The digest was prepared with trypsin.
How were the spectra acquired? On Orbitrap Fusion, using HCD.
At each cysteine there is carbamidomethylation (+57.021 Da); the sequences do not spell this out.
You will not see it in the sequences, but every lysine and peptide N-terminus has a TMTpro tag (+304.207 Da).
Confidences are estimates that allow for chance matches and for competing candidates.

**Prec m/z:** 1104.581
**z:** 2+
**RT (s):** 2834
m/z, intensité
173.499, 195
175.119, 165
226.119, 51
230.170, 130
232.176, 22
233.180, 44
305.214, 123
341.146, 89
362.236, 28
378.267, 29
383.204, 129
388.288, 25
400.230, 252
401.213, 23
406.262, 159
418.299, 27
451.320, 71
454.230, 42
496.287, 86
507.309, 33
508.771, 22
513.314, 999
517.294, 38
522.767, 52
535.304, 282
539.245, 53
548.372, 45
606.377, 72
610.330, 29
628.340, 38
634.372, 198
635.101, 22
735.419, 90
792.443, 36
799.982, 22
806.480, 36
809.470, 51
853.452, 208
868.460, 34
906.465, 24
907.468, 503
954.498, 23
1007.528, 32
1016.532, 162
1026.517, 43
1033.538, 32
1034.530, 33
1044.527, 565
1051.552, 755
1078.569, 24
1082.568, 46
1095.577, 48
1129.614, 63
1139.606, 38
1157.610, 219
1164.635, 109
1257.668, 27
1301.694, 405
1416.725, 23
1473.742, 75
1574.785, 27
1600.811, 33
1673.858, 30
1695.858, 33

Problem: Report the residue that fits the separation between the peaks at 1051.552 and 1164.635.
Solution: It works out to 113.083, which fits leucine or isoleucine (L/I) (residue mass 113.084).

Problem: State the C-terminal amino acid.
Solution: That is arginine (R).

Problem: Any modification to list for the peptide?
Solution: The answer is no.

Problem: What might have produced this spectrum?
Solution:
1. TEVTGDHIPTPQDLPQR (0.99)

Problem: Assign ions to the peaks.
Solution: y1 175.119, PQ internal 226.119, tag ion 305.214, PQD internal 341.146, a1 378.267, y3-NH3 383.204, y3 400.230, b1 406.262, PQDL internal 454.230, y4-NH3 496.287, a2 507.309, y4 513.314, b2-H2O 517.294, b2 535.304, PTPQD internal 539.245, a3 606.377, y5-H2O 610.330, y5 628.340, b3 634.372, b4 735.419, b5 792.443, y7 853.452, b6 907.468, y8 954.498, a7 1016.532, b7-H2O 1026.517, y9-H2O 1033.538, y9-NH3 1034.530, b7 1044.527, y9 1051.552, parent-H2O^2 1095.577, a8 1129.614, b8-H2O 1139.606, b8 1157.610, y10 1164.635, y11 1301.694, y12 1416.725, y13 1473.742, y14 1574.785, y15 1673.858, b13 1695.858

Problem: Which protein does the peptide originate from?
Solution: cAMP-regulated phosphoprotein 19 (Arpp19, Q712U5), residues 85 to 101; number of other genes with the same peptide: 1.